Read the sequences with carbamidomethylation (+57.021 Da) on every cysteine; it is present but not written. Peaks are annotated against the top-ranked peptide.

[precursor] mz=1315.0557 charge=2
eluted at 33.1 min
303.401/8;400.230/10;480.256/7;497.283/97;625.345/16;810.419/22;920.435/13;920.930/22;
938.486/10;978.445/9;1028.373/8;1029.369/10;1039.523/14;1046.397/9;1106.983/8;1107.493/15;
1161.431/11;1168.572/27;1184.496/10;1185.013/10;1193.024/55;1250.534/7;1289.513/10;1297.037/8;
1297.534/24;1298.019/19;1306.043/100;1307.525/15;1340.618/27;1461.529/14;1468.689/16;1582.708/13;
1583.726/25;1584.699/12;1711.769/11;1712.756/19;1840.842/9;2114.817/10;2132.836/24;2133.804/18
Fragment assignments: 400.23 = y3, 497.28 = y4, 625.35 = y5, 810.42 = y7, 938.49 = y8, 1039.52 = y9, 1168.57 = y10, 1340.62 = y12, 1468.69 = y13, 1583.73 = y14, 1712.76 = y15, 1840.84 = y16, 920.93 = y16++, 978.45 = y17++, 1107.49 = y19++, 1193.02 = y21++, 1250.53 = y22++, 1046.40 = b9, 1161.43 = b10, 1461.53 = b13, 2132.84 = b19, 480.26 = y4-NH3, 1184.50 = y21-NH3++, 1028.37 = b9-H2O, 1029.37 = b9-NH3, 2114.82 = b19-H2O, 1306.04 = parent-H2O++
Ranked matches:
1. EDGNEEDKEN[Deamidated]QGDETQGQQPPQR (very strong)
Modified residues: deamidation on N10
Chemical formula: C102H157N33O49
Calculated mass: 2628.0808 Da
Precursor mass error: +6.1 ppm
Share of listed intensity explained: 78%
Bond coverage: 16 of 22
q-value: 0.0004
From protein: Y-box-binding protein 1 (YBX1, P67809)
Residues: 257-279
Organism: Homo sapiens
Observed mass: 2628.097 Da

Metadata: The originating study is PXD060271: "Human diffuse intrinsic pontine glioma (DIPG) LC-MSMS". Material from Homo sapiens was analysed. Recorded for this sample: material: cells; extract: anti-Flag immunoprecipitation. Peptides were produced with trypsin as the protease. Instrument = Q Exactive HF; fragmentation = HCD.